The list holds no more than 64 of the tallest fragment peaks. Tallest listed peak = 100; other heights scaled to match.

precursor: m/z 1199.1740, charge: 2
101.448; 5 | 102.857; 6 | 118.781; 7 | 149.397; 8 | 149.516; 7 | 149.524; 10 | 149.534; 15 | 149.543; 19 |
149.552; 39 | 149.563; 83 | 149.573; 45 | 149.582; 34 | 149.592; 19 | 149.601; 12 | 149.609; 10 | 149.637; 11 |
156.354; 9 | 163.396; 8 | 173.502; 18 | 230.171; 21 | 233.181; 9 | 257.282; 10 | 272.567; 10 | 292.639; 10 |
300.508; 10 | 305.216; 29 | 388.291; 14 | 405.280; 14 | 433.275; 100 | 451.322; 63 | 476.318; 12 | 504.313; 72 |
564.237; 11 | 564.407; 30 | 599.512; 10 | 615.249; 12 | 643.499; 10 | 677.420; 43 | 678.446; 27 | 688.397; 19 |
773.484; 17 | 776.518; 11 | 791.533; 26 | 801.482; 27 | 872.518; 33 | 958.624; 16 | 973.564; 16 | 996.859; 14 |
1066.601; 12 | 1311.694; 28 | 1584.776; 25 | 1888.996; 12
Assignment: (tmtpro)-QAPSIATIGSTC(cam)DLNLK(tmtpro) (0.99)
Modified residues: a TMTpro tag on the N-terminus, carbamidomethylation on C12 and a TMTpro tag on K17
Precursor mass error: +4.3 ppm
Cleavages seen: 12 of 16
Species: Mus musculus
Assignments:
101.448; 5 none | 102.857; 6 none | 118.781; 7 none | 149.397; 8 none | 149.516; 7 none | 149.524; 10 none | 149.534; 15 none | 149.543; 19 none |
149.552; 39 none | 149.563; 83 none | 149.573; 45 none | 149.582; 34 none | 149.592; 19 none | 149.601; 12 none | 149.609; 10 none | 149.637; 11 none |
156.354; 9 none | 163.396; 8 none | 173.502; 18 none | 230.171; 21 none | 233.181; 9 none | 257.282; 10 none | 272.567; 10 none | 292.639; 10 none |
300.508; 10 none | 305.216; 29 cleaved tag | 388.291; 14 none | 405.280; 14 a1 | 433.275; 100 b1 | 451.322; 63 y1 | 476.318; 12 a2 | 504.313; 72 b2 |
564.237; 11 none | 564.407; 30 y2 | 599.512; 10 none | 615.249; 12 none | 643.499; 10 none | 677.420; 43 none | 678.446; 27 y3 | 688.397; 19 b4 |
773.484; 17 a5 | 776.518; 11 none | 791.533; 26 y4 | 801.482; 27 b5 | 872.518; 33 b6 | 958.624; 16 none | 973.564; 16 b7 | 996.859; 14 none |
1066.601; 12 y6 | 1311.694; 28 y9 | 1584.776; 25 none | 1888.996; 12 none

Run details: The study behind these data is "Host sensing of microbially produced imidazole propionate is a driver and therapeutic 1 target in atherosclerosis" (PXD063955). The sample comes from Mus musculus. Peptides were produced with trypsin as the protease. MS instrument: Orbitrap Fusion | fragmentation: HCD.